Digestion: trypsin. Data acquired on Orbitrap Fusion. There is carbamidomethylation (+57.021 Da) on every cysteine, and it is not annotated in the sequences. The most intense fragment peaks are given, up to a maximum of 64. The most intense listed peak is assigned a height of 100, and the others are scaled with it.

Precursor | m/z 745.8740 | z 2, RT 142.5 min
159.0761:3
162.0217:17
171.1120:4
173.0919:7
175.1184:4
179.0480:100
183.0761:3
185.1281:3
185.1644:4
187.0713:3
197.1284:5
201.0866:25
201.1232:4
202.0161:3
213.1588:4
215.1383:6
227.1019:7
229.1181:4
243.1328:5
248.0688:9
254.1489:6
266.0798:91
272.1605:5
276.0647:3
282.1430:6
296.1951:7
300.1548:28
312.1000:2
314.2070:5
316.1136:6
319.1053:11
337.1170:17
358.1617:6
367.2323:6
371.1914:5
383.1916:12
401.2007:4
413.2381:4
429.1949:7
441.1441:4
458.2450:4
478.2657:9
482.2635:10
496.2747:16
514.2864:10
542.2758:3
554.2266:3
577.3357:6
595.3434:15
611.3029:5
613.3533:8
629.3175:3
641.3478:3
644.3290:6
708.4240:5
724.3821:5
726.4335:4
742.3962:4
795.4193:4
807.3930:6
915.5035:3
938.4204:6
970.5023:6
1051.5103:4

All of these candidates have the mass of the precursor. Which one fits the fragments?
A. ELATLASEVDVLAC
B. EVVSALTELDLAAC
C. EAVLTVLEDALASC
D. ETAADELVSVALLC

C - EAVLTVLEDALASC.

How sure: 99%
Peak identities: 159.08 -> int AS, 171.11 -> int AV, 173.09 -> a2, 179.05 -> y1, 183.08 -> b2-H2O, 185.13 -> int AL, 185.16 -> int VL-CO, 187.07 -> int DA, 197.13 -> int LT-H2O, 201.09 -> b2, 201.12 -> int TV, 213.16 -> int VL, 215.14 -> int LT, 243.13 -> int LE, 248.07 -> y2-H2O, 266.08 -> y2, 272.16 -> a3, 282.14 -> b3-H2O, 296.20 -> int VLT-H2O, 300.15 -> b3, 314.21 -> int VLT, 316.11 -> int EDA, 319.11 -> y3-H2O, 337.12 -> y3, 358.16 -> int LED, 371.19 -> int DALA, 413.24 -> b4, 429.19 -> int LEDA, 496.27 -> b5-H2O, 514.29 -> b5, 595.34 -> b6-H2O, 613.35 -> b6, 708.42 -> b7-H2O, 726.43 -> b7, 970.50 -> b9